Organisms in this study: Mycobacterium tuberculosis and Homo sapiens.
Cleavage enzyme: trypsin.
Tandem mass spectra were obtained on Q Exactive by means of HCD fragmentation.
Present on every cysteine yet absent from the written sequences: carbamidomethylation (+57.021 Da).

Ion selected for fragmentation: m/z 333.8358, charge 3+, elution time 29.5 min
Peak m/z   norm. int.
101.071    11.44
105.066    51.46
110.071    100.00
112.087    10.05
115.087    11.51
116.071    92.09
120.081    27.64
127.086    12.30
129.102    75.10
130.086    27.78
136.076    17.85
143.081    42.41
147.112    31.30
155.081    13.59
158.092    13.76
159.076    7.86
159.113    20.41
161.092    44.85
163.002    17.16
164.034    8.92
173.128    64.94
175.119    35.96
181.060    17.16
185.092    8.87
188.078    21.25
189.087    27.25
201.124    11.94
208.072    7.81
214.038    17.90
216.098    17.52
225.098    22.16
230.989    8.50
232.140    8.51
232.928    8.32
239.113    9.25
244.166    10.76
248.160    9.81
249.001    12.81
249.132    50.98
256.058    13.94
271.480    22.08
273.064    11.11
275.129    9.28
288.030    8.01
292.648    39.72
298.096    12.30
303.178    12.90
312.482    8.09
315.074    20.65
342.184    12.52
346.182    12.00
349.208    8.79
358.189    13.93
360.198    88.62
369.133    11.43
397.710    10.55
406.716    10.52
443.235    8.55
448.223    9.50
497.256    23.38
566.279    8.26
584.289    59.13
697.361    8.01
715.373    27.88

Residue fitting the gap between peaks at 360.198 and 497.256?
The spacing of 137.058 matches histidine (H), whose residue mass is 137.059.

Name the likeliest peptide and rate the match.
SQTVSHGGAR
Reliability: 99%

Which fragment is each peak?
* 175.12 = y1+
* 303.18 = y3+
* 360.20 = y4+
* 497.26 = y5+
* 249.13 = y5++
* 584.29 = y6+
* 292.65 = y6++
* 342.18 = y7++
* 216.10 = b2+
* 158.09 = y1-NH3+
* 566.28 = y6-H2O+
* 448.22 = y9-NH3++
* 101.07 = imm Q
* 110.07 = imm H
* 112.09 = imm R-NH3

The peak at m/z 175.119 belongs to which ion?
The ion y1+ gives the peak at m/z 175.119; it corresponds to the last residue (R), charge 1+.

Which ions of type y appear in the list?
y1, y3, y4, y5, y6 and y7.